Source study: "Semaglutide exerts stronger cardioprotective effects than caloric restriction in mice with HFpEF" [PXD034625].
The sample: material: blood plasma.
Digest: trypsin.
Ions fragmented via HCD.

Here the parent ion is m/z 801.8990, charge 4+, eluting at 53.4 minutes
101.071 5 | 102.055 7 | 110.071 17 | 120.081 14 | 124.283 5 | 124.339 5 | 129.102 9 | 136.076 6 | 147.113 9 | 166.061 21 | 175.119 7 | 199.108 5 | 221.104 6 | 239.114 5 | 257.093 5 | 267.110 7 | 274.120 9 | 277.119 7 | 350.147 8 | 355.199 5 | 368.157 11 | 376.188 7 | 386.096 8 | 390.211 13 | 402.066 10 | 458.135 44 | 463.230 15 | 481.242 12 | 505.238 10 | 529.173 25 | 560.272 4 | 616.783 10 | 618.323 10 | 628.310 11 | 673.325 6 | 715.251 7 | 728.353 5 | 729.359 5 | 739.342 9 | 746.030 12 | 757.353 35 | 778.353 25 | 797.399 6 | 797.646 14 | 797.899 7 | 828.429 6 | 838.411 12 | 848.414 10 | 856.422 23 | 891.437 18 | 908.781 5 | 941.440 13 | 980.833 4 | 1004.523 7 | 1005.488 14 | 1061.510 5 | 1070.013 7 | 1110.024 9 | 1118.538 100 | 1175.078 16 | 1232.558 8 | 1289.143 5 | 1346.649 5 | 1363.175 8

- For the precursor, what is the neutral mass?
  Multiplying (m/z − 1.00728) by 4 gives a neutral mass of 3203.567 Da.

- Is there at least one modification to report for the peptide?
  Yes. What should be reported: formylation on the N-terminus and carbamidomethylation on C21.

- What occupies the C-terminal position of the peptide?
  Arginine [R].

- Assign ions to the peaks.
  m/z 101.07: imm Q
m/z 102.06: imm E
m/z 110.07: imm H
m/z 120.08: imm F
m/z 136.08: imm Y
m/z 166.06: b1
m/z 175.12: y1
m/z 239.11: a2
m/z 267.11: b2
m/z 274.12: LC[Carbamidomethyl] internal
m/z 277.12: FE internal
m/z 350.15: b3-H2O
m/z 355.20: PEK internal
m/z 368.16: b3
m/z 376.19: FEV internal
m/z 390.21: y3
m/z 463.23: b4-H2O
m/z 481.24: b4
m/z 505.24: y4
m/z 618.32: y5
m/z 628.31: b5
m/z 729.36: a6
m/z 739.34: b6-H2O
m/z 746.03: y18+++
m/z 757.35: b6
m/z 778.35: y6
m/z 797.40: precursor-H2O++++
m/z 797.65: precursor-NH3++++
m/z 797.90: precursor-NH3++++ isotope
m/z 828.43: a7
m/z 838.41: b7-H2O
m/z 848.41: y13++
m/z 856.42: b7
m/z 891.44: y7
m/z 908.78: y22+++
m/z 941.44: y15++
m/z 1004.52: y8
m/z 1005.49: y16++
m/z 1070.01: y17++
m/z 1110.02: y18-NH3++
m/z 1118.54: y18++
m/z 1175.08: y19++
m/z 1289.14: y21++

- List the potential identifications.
  [Formyl]-HTTIFEVLPEKADRDQYELLC[Carbamidomethyl]LDNTR (prob. 85%) or anything else (prob. 15%)